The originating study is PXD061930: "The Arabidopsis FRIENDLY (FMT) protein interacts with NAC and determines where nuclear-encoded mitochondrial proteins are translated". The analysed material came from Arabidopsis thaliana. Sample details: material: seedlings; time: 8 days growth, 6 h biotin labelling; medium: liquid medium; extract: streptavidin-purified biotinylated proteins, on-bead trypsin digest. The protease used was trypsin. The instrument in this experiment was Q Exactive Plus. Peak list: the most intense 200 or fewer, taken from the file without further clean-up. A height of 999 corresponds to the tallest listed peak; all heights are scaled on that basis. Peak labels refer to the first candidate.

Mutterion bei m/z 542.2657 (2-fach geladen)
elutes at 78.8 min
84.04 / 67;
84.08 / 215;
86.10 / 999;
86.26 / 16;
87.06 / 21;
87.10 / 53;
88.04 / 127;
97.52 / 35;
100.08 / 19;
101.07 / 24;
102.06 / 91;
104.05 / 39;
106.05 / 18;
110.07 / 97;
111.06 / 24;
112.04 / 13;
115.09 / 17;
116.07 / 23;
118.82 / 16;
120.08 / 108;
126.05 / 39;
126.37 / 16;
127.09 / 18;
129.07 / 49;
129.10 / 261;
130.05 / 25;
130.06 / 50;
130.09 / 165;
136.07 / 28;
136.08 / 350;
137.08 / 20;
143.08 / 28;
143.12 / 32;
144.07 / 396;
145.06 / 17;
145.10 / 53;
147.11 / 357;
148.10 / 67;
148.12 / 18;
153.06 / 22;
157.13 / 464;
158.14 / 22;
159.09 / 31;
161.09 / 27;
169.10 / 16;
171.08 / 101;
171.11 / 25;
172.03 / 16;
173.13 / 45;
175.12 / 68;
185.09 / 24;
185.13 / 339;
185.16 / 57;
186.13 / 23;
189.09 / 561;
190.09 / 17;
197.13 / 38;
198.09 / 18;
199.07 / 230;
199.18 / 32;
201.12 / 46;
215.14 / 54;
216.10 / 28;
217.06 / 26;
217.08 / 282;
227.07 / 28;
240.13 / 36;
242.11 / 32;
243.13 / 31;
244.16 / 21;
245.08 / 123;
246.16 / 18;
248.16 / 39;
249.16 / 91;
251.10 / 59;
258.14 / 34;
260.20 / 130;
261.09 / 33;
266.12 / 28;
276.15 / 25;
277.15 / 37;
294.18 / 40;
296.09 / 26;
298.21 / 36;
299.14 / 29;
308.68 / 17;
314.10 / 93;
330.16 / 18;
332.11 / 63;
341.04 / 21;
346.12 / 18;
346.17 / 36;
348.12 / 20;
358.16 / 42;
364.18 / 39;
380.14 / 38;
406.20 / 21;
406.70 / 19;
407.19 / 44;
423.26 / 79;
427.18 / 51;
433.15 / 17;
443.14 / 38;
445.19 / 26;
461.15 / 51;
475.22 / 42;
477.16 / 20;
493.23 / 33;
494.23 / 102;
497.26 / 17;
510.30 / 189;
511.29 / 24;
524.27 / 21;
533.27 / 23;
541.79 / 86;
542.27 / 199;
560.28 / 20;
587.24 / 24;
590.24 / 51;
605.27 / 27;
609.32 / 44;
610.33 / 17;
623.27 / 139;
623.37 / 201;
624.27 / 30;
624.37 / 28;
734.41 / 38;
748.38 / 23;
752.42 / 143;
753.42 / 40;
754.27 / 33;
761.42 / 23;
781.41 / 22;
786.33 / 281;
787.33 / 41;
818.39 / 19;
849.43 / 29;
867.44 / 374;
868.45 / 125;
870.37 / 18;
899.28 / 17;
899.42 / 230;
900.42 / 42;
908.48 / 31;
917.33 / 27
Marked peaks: 84.04 -> imm E-H2O, 84.08 -> imm K-NH3, 86.10 -> imm L/I, 87.10 -> imm L/I 13C, 88.04 -> a1, 102.06 -> imm E, 129.10 -> y1-H2O, 130.09 -> y1-NH3, 136.08 -> imm Y, 137.08 -> imm Y 13C, 147.11 -> y1, 148.12 -> y1 13C, 173.13 -> internal IS-CO, 189.09 -> a2, 190.09 -> a2 13C, 199.07 -> b2-H2O, 201.12 -> internal IS, 215.14 -> internal EI-CO, 217.08 -> b2, 227.07 -> internal DE-H2O, 243.13 -> internal EI, 245.08 -> internal DE, 249.16 -> internal YL-CO, 251.10 -> internal SY, 260.20 -> y2, 277.15 -> internal YL, 314.10 -> b3-H2O, 330.16 -> internal EIS, 332.11 -> b3, 346.17 -> internal ISY-H2O, 358.16 -> internal DEI, 364.18 -> internal ISY, 423.26 -> y3, 433.15 -> a4, 443.14 -> b4-H2O, 445.19 -> internal DEIS, 461.15 -> b4, 493.23 -> internal EISY, 510.30 -> y4, 542.27 -> precursor++, 623.37 -> y5, 734.41 -> y6-H2O, 752.42 -> y6, 753.42 -> y6 13C, 849.43 -> y7-H2O, 867.44 -> y7, 868.45 -> y7 13C
Sequence: DTDEISYLK (prob. 99%)
Chemical formula: C47H74N10O19 | Calculated mass: 1082.5132 Da | Share of listed intensity explained: 57% | Cleavages seen: 7 of 8 | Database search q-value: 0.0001 | Neutral mass: 1082.517 Da
Looks chimeric with: ALLYESMEK (2+), giving 185.13 -> b2, 276.15 -> y2, 298.21 -> b3, 407.19 -> y3, 494.23 -> y4, 623.27 -> y5, 786.33 -> y6, 899.42 -> y7